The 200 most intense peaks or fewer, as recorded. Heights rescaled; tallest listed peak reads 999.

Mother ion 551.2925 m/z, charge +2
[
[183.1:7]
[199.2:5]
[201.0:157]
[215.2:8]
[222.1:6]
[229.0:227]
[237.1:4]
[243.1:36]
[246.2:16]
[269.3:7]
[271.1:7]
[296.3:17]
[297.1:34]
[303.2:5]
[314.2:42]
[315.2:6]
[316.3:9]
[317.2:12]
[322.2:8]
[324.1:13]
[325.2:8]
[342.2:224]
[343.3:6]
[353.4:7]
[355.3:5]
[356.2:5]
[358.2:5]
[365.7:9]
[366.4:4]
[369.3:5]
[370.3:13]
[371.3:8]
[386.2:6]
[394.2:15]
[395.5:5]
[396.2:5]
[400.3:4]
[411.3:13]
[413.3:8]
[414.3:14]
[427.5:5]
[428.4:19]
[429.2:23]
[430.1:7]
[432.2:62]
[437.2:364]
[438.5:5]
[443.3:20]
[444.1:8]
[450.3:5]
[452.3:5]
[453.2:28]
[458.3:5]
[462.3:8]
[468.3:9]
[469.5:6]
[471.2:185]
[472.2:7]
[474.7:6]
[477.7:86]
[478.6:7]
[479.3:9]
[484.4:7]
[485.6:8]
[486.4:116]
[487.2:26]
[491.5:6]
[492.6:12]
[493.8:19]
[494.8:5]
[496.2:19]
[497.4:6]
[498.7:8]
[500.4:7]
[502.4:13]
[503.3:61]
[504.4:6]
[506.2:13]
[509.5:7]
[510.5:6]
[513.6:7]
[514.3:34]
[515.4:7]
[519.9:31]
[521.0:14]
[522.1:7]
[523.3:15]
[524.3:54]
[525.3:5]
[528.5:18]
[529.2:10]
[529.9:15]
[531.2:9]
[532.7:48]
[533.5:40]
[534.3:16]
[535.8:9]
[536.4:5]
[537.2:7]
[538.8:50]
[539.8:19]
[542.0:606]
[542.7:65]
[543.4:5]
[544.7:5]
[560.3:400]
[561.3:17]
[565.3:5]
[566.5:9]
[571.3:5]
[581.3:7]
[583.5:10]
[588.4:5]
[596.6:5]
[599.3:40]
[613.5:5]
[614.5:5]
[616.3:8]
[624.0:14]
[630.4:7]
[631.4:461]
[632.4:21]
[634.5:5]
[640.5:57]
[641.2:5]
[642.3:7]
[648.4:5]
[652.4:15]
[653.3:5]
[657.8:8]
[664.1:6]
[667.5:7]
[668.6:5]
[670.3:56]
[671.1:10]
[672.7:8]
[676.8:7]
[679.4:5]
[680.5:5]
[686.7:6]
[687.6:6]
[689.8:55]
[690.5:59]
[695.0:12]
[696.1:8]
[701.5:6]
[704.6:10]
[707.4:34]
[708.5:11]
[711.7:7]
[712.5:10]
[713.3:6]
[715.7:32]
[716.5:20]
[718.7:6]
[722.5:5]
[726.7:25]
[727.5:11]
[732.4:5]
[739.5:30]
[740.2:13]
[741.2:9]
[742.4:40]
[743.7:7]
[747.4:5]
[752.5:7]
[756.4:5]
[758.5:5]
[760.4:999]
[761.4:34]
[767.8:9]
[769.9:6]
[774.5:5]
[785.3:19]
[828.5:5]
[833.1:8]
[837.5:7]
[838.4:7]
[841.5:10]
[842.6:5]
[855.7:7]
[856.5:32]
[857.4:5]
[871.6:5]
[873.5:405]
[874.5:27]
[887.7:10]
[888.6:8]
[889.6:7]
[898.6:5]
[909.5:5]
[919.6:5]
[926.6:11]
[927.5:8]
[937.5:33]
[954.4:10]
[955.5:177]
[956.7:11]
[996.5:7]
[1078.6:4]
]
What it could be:
* DLIEAGADAVK | 0.99
Mods: none | Chemical formula: C47H80N12O18 | Mass error: -0.8 ppm | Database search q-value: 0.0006 | Protein match: Inosine-5'-monophosphate dehydrogenase (guaB, A0A1M6F4A8) | Protein positions: 284-294 | Protein's organism: Butyrivibrio fibrisolvens | Observed mass: 1100.570 Da | Residues the ladder does not order: D1-L2, D8-V10
Assignments: 432.2: y(4)+, 503.3: y(5)+, 560.3: y(6)+, 631.4: y(7)+, 760.4: y(8)+, 873.5: y(9)+, 437.2: y(9)++, 229.0: b(2)+, 342.2: b(3)+, 471.2: b(4)+, 599.3: b(6)+, 670.3: b(7)+, 955.5: b(10)+, 486.4: y(5)-NH3+, 742.4: y(8)-H2O+, 453.2: b(4)-H2O+, 524.3: b(5)-H2O+, 937.5: b(10)-H2O+, 201.0: a(2)+, 314.2: a(3)+, 443.3: a(4)+, 514.3: a(5)+, 542.0: precursor-H2O++, 472.2: b(4)+ isotope, 487.2: y(5)-NH3+ isotope, 504.4: y(5)+ isotope, 525.3: b(5)-H2O+ isotope, 561.3: y(6)+ isotope, 632.4: y(7)+ isotope, 671.1: b(7)+ isotope, 761.4: y(8)+ isotope, 874.5: y(9)+ isotope, 956.7: b(10)+ isotope

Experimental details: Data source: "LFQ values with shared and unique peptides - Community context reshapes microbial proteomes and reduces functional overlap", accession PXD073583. Recorded for this sample: medium: YCFA medium. Proteolysis: trypsin. Ion dissociation was performed by CID. Fragment masses are of low resolution, good to about 0.5 m/z.